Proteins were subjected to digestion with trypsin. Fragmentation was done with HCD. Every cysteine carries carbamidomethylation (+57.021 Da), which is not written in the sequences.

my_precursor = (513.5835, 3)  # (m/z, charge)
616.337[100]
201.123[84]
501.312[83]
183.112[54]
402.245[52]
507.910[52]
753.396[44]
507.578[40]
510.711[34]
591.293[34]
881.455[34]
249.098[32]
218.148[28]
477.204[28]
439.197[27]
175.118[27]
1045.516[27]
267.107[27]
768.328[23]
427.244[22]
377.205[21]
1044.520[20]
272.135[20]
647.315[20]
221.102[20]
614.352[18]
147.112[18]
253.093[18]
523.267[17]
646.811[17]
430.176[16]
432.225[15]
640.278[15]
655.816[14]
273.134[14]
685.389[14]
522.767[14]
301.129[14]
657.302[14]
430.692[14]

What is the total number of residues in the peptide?
The peptide has 12 residues.

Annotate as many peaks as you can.
175.118 = y1 +R, 402.245 = y3 +LN, 501.312 = y4 +V, 616.337 = y5 +D, 753.396 = y6 +H, 377.205 = y6^2, 881.455 = y7 +Q, 1044.520 = y8 +Y, 522.767 = y8^2, 591.293 = y9^2 +H, 655.816 = y10^2 +E, 272.135 = y2-NH3, 432.225 = y7-H2O^2, 646.811 = y10-H2O^2, 477.204 = b4-H2O, 768.328 = b6-H2O, 510.711 = b8-H2O^2, 201.123 = a2, 507.578 = parent-H2O^3, 507.910 = parent-NH3^3, 249.098 = EH-H2O internal, 253.093 = HD internal, 267.107 = EH internal, 273.134 = HY-CO internal, 301.129 = HY internal, 523.267 = y8^2+i, 647.315 = y10-H2O^2+i

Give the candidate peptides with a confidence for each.
EVEHYQHDVLNR
How sure: high

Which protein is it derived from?
Uncharacterized protein (B9G79_16645, A0A1Z3NC78, Bdellovibrio bacteriovorus), residues 432 to 443 (not unique: other genes encoding it, 3).

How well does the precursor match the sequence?
The theoretical m/z is 513.5831, which gives an error of +0.9 ppm.

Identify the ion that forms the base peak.
Ion: y5. m/z: 616.337. Corresponds to the last 5 residues (DVLNR), charge 1+.